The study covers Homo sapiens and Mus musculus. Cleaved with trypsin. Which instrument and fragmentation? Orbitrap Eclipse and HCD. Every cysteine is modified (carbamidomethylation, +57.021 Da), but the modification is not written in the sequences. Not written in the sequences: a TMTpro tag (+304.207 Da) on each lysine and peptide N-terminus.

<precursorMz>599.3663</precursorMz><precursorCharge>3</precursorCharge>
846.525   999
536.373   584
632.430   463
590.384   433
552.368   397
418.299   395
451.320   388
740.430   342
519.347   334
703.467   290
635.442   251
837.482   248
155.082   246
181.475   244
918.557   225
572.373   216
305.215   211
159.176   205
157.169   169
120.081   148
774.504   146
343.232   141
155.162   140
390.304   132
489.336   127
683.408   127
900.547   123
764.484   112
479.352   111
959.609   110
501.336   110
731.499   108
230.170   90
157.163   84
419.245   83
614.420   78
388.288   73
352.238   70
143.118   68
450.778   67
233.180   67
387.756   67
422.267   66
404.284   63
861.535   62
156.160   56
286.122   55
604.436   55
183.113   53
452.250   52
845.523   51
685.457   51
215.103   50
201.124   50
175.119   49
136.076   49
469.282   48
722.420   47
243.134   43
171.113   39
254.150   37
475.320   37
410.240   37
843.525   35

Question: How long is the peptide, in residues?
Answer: Peptide length = 11 residues.

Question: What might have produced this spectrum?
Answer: LTLVDLPGMTK [0.99]

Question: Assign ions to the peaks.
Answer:
* 155.082 = internal PG
* 215.103 = internal VD
* 286.122 = internal PGM
* 305.215 = intact tag
* 390.304 = a1
* 410.240 = y5-H2O^2
* 418.299 = b1
* 419.245 = y5^2
* 451.320 = y1
* 501.336 = b2-H2O
* 519.347 = b2
* 552.368 = y2
* 604.436 = a3
* 614.420 = b3-H2O
* 632.430 = b3
* 683.408 = y3
* 722.420 = y4-H2O
* 731.499 = b4
* 740.430 = y4
* 837.482 = y5
* 846.525 = b5
* 959.609 = b6

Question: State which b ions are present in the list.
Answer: b1, b2, b3, b4, b5 and b6.

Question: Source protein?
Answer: Dynamin-1 (DNM1, Q05193, Homo sapiens), residues 132 to 142; the same sequence is also encoded elsewhere (other genes: 3).

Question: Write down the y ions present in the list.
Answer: y1, y2, y3, y4 and y5.

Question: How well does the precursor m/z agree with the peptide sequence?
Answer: -0.2 ppm, based on a calculated m/z of 599.3664.